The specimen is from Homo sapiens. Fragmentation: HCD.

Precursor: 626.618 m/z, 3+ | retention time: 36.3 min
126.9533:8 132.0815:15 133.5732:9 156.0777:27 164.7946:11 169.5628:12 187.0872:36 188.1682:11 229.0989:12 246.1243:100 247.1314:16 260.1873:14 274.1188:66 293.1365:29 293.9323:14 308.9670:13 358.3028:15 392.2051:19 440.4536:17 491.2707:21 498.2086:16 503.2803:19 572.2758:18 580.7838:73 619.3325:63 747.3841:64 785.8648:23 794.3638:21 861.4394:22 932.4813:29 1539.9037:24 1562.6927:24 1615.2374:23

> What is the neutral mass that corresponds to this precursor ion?
With 1.00728 as the proton mass, (m/z − 1.00728) × 3 = 1876.832 Da.

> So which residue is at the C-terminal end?
Histidine (H)

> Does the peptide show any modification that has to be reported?
None.

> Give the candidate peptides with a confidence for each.
SWQGDGSPMANGAGAVVHH [high]

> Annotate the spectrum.
156.0777,y1+
229.0989,internal PM
246.1243,a2+
274.1188,b2+
293.1365,y2+
392.2051,y3+
491.2707,y4+
572.2758,y12-NH3++
580.7838,y12++
619.3325,y6+
747.3841,y8+
794.3638,y17-NH3++
861.4394,y9+
932.4813,y10+

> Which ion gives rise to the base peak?
The peak at m/z 246.1243 is a2+: the first 2 residues (SW), charge 1+, minus CO.